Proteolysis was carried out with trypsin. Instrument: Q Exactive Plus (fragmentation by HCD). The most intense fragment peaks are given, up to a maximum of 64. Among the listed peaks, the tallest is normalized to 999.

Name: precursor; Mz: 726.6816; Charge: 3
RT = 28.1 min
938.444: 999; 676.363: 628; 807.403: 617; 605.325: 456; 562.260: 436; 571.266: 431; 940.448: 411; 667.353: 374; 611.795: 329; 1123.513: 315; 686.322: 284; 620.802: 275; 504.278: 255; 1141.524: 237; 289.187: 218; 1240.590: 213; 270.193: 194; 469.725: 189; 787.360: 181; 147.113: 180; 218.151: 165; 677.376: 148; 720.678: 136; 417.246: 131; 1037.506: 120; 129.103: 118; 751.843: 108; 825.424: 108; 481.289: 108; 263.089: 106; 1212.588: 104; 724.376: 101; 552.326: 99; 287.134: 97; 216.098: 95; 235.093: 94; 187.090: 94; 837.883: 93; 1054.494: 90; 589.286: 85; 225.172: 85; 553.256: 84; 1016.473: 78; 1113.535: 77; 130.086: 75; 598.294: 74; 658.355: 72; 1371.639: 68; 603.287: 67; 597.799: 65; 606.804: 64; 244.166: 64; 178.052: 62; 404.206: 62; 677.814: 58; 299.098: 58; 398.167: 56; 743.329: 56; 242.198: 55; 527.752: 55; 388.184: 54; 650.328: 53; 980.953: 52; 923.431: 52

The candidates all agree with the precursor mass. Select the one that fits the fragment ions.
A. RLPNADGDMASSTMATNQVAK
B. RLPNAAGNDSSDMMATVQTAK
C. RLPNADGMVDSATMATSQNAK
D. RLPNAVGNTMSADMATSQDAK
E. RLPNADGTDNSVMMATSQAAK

RLPNADGTDNSVMMATSQAAK, option E. b and y ion matches: 9 for A, 7 for B, 9 for C, 9 for D and 32 for E.

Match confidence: high, 99%
Fragment matches:
y1: 147.11
y2: 218.15
y3: 289.19
y4: 417.25
y5: 504.28
y6: 605.33
y7: 676.36
y8: 807.40
y8^2: 404.21
y9: 938.44
y9^2: 469.73
y10: 1037.51
b2: 270.19
b4: 481.29
b5: 552.33
b6: 667.35
b7: 724.38
b8: 825.42
b9: 940.45
b10: 1054.49
b10^2: 527.75
b11: 1141.52
b11^2: 571.27
b12: 1240.59
b12^2: 620.80
b13: 1371.64
b13^2: 686.32
b14^2: 751.84
b15^2: 787.36
b16^2: 837.88
b19^2: 980.95
b20^2: 1016.47
y1-H2O: 129.10
y1-NH3: 130.09
y7-H2O: 658.36
b6-NH3: 650.33
b9-NH3: 923.43
b11-H2O: 1123.51
b11-H2O^2: 562.26
b12-H2O^2: 611.80
b13-NH3^2: 677.81
b14-NH3^2: 743.33
a2: 242.20
a11: 1113.54
p-H2O^3: 720.68
internal-SQ: 216.10
internal-MM-CO: 235.09
internal-MM: 263.09
internal-SQA: 287.13
internal-ATSQ: 388.18
internal-PNAD: 398.17